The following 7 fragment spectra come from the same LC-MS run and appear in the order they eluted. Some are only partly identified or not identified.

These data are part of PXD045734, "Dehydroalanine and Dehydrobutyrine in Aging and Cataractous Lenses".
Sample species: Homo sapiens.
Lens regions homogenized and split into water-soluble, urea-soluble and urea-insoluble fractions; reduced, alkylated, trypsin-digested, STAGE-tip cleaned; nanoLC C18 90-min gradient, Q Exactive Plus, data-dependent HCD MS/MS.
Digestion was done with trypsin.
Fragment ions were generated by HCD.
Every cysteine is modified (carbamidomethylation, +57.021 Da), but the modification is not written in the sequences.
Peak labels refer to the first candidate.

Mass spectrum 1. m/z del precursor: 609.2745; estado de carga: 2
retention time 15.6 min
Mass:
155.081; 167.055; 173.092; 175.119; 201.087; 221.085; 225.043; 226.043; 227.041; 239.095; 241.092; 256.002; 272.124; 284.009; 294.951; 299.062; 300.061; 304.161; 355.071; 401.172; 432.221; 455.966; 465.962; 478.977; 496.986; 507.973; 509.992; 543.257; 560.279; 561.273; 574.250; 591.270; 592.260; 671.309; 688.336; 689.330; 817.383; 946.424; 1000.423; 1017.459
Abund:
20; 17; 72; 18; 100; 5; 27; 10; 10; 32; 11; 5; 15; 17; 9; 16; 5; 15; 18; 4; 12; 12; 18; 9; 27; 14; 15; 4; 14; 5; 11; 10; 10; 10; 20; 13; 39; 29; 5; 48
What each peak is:
- y1 +R, 175.119
- y2 +E, 304.161
- y3 +Q, 432.221
- y4 +Q, 560.279
- y5 +Q, 688.336
- y6 +Q(+0.98), 817.383
- y7 +E, 946.424
- y8 +A, 1017.459
- b2 +AE, 201.087
- b3 +A, 272.124
- b4 +E, 401.172
- y4-NH3, 543.257
- y5-NH3, 671.309
- a2, 173.092
ID: AEAEQ(+0.98)QQQER
Reliability: 85%
Next best: AEAEQQ(+0.98)QQER 15%
Same sequence; the site is what is uncertain.
Calculated monoisotopic mass: 1216.5320 Da
Organism: Homo sapiens

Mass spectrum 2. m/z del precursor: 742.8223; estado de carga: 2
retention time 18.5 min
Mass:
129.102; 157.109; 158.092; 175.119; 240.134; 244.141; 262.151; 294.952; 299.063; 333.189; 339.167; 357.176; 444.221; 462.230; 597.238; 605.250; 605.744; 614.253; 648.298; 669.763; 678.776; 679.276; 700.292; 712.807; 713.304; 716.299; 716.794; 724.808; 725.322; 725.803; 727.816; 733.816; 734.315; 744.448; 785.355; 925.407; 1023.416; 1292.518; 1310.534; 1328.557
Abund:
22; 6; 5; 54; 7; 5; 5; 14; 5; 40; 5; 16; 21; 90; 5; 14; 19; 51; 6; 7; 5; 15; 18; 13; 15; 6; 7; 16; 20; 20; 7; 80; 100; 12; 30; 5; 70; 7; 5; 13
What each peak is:
- y1 +R, 175.119
- y2 +S, 262.151
- y3 +A, 333.189
- y4 +E, 462.230
- y6 +AD, 648.298
- y7 +H, 785.355
- y10++ +QYE(+21.98), 614.253
- y11++ +E, 678.776
- b5, 700.292
- b8 +HAD, 1023.416
- b11 +EAS, 1310.534
- y1-H2O, 157.109
- y1-NH3, 158.092
- y2-H2O, 244.141
- y4-H2O, 444.221
- y10-H2O++, 605.250
- y10-NH3++, 605.744
- b2-H2O, 240.134
- b11-H2O, 1292.518
- precursor-H2O++, 733.816
- precursor-NH3++, 734.315
ID: KEQYEHADEASR with a sodium ion in place of a proton (+21.982 Da); the site is not settled
Reliability: 90%
Next best: none in contention
Organism: Homo sapiens

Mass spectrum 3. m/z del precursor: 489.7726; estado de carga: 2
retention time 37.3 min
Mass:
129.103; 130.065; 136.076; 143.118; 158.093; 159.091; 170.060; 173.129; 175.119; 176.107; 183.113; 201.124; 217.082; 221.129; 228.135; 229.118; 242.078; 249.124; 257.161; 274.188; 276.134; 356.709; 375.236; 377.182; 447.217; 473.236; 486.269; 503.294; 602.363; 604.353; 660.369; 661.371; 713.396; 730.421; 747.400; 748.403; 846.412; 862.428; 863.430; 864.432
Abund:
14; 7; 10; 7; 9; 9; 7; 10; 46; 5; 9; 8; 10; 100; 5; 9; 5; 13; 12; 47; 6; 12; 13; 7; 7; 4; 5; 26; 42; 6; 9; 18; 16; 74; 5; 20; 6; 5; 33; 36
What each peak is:
- y1 +R, 175.119
- y3 +SI, 375.236
- y4 +Q, 503.294
- y5 +V, 602.363
- y6 +Q, 730.421
- b2 +TF, 249.124
- b3 +Q, 377.182
- y1-NH3, 158.093
- y4-NH3, 486.269
- y6-NH3, 713.396
- y6-H2O++, 356.709
- a2, 221.129
- internal SI-CO, 173.129
- internal SI-H2O, 183.113
- internal SI, 201.124
- internal QV, 228.135
- internal FQ, 276.134
ID: TFQVQSIR
Reliability: 99%
Next best: none in contention
Calculated monoisotopic mass: 977.5294 Da
Organism: Homo sapiens

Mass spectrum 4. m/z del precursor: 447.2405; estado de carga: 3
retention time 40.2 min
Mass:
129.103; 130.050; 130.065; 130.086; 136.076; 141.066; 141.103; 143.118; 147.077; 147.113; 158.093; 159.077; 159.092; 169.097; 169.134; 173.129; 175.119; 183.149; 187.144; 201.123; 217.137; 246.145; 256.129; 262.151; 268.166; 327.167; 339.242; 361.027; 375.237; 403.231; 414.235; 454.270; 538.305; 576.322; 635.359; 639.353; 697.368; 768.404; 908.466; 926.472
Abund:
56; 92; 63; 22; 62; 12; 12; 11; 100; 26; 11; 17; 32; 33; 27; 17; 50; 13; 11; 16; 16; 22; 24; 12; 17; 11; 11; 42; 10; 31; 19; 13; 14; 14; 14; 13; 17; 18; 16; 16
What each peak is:
- y1 +Q, 147.077
- y2 +V, 246.145
- y4 +PA, 414.235
- b3 +KPI, 339.242
- b4 +D, 454.270
- b6 +WG, 697.368
- b7 +A, 768.404
- b9 +AS, 926.472
- y1-NH3, 130.050
- b9-H2O, 908.466
- internal ASP, 256.129
- internal PAV, 268.166
- internal AASP, 327.167
- imm(W), 159.092
ID: KPIDWGAASPAVQ
Reliability: 99%
Next best: none in contention
Calculated monoisotopic mass: 1338.6932 Da
Organism: Homo sapiens

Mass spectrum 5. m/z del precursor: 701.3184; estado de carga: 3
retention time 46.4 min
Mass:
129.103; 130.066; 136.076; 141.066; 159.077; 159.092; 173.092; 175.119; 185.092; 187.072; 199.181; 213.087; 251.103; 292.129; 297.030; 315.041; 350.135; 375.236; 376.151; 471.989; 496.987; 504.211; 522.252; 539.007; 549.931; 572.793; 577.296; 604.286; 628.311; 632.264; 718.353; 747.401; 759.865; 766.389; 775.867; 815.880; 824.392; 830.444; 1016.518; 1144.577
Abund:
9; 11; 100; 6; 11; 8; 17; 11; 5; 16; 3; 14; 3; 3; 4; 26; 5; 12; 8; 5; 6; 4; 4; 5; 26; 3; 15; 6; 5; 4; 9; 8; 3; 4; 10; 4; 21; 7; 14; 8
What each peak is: -
ID: no peptide assigned

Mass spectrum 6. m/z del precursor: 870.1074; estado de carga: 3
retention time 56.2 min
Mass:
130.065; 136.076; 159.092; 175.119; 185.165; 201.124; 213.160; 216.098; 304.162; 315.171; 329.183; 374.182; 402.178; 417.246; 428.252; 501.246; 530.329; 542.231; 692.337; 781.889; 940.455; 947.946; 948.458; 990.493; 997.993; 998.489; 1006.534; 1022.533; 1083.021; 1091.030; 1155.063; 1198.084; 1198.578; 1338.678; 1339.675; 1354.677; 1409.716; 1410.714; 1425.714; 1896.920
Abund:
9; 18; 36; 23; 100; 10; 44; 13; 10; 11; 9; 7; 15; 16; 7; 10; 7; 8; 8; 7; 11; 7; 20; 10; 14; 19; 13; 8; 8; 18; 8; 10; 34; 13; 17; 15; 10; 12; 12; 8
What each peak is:
- y1 +R, 175.119
- y2 +E, 304.162
- y3 +L, 417.246
- y4 +I, 530.329
- y8, 1006.534
- y11 +GFQ, 1338.678
- y12 +A, 1409.716
- y13++ +H(+15.99), 781.889
- y16++ +GFE, 948.458
- y17++ +V, 997.993
- y18++ +W, 1091.030
- y20++ +GA, 1155.063
- y21++ +S, 1198.578
- b2 +VL, 213.160
- b5 +SGA, 428.252
- a2, 185.165
- internal LS, 201.124
- internal SGA, 216.098
- internal LSGA, 329.183
- internal SGAW, 402.178
- imm(Y), 136.076
- imm(W), 159.092
- y17++ isotope, 998.489
- y11 isotope, 1339.675
- y12 isotope, 1410.714
ID: VLSGAWVGFEH(+15.99)AGFQGQQYILER
Reliability: 60%
Next best: none in contention

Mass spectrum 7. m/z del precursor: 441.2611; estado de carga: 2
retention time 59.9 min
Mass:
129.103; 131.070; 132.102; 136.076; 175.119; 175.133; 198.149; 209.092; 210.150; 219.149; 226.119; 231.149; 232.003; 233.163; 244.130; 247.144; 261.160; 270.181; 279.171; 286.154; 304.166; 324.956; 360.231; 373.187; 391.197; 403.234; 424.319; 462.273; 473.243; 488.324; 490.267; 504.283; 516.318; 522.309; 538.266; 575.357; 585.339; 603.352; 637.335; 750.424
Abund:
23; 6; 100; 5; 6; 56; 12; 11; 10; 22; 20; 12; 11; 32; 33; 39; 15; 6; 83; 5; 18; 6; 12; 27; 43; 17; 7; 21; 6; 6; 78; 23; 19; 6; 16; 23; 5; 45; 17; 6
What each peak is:
- y1 +L, 132.102
- y2 +F, 279.171
- b2 +DK, 244.130
- b3 +F, 391.197
- b4 +V, 490.267
- b5 +I, 603.352
- b6 +F, 750.424
- y2-H2O, 261.160
- b2-H2O, 226.119
- b3-H2O, 373.187
- b4-NH3, 473.243
- b5-H2O, 585.339
- a4, 462.273
- a5, 575.357
- internal FV-CO, 219.149
- internal FV, 247.144
- internal FVI, 360.231
- internal KFVI, 488.324
ID: DKFVIFL
Reliability: 98%
Next best: none in contention
Calculated monoisotopic mass: 880.5058 Da
Organism: Homo sapiens